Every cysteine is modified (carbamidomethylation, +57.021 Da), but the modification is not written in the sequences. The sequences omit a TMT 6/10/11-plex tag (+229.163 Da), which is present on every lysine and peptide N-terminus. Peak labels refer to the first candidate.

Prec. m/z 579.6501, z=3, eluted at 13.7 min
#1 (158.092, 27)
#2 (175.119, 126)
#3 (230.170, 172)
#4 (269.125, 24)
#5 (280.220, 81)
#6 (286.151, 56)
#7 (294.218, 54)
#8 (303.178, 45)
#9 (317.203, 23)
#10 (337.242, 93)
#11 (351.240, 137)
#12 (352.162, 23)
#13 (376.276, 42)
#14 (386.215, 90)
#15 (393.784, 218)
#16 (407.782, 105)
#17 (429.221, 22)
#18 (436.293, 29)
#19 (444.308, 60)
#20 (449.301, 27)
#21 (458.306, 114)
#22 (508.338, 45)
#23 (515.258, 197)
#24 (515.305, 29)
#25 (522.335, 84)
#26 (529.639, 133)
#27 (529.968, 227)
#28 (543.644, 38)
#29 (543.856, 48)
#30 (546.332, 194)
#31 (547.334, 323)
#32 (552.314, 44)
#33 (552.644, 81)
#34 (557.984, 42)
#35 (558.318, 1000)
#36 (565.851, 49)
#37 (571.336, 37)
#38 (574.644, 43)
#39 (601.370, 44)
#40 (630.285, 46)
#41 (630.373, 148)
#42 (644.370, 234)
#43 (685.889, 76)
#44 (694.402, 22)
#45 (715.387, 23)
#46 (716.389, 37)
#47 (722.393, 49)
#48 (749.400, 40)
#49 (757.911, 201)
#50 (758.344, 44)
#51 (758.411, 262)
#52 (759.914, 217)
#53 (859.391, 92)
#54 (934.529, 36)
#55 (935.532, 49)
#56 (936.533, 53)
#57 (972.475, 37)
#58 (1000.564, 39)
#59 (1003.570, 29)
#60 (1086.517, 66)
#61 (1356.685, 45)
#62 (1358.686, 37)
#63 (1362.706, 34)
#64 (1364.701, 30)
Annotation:
175.12: y1
303.18: y2
294.22: b1++
351.24: b2++
407.78: b3++
458.31: b4++
522.34: b5++
644.37: b7++
158.09: y1-NH3
286.15: y2-NH3
386.22: y3-CH4SO
515.26: y4-CH4SO
630.29: y5-CH4SO
758.34: y6-CH4SO
859.39: y7-CH4SO
972.48: y8-CH4SO
1086.52: y9-CH4SO
449.30: b4-H2O++
571.34: b6-NH3++
558.32: precursor-CH4SO+++
230.17: whole tag
Best candidate: KNLTQDEM(+15.99)QR
Posterior probability: 0.99
Competing matches: none
Mods: oxidation on M8; Share of listed intensity explained: 45%; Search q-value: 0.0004

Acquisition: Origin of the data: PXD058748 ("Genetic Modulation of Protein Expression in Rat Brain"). Sampled organism(s): Rattus norvegicus. Sample details: material: whole brain. Digestion protease: trypsin. Tandem mass spectra were obtained on Orbitrap Fusion by means of HCD fragmentation.